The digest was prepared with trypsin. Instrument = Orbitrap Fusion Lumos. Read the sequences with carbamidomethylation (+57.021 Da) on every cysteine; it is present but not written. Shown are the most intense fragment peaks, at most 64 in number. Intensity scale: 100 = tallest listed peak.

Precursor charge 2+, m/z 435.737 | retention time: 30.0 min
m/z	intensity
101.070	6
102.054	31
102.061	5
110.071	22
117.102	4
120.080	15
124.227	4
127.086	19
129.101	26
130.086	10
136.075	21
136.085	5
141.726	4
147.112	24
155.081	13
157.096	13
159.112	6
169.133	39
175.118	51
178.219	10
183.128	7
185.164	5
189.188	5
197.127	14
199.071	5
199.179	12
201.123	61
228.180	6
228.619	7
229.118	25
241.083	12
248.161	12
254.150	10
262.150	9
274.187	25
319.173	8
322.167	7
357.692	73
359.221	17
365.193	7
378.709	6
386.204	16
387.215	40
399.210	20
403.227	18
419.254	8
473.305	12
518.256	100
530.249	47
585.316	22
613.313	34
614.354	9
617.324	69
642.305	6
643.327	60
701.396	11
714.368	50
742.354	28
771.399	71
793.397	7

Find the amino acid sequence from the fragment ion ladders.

Precursor m/z 435.737 at 2+ works out to 869.459 Da neutral mass.

y series (read from the C-terminus; start 19.018, water plus a proton):
y1 175.118: +156.100 = R
y2 274.187: +99.069 = V
y3 403.227: +129.040 = E
y4 518.256: +115.029 = D
y5 617.324: +99.068 = V
y7 771.399: +154.075 = a gap that may be G + P (this step gives no order)
Mass difference, last y ion to MH+: 99.07 = V

b series from the N-terminal end, starting value H+ (1.007):
b(n) 157.096: +156.089 = a gap that may be R, or G + V (this step gives no order)
b(n) 254.150: +97.054 = P

Joining the ladders at b 157.096 and y 771.399: 57.02 = G

The matching peptide is VGPVDEVR; 869.461 Da is its calculated mass.

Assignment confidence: firm
What each peak is:
102.054 → E immonium
127.086 → int GP-CO
129.101 → a2
155.081 → int GP
157.096 → b2
169.133 → int PV-CO
175.118 → y1
197.127 → int PV
201.123 → int EV-CO
229.118 → int EV
254.150 → b3
274.187 → y2
357.692 → y6++
386.204 → y7++
403.227 → y3
518.256 → y4
617.324 → y5
771.399 → y7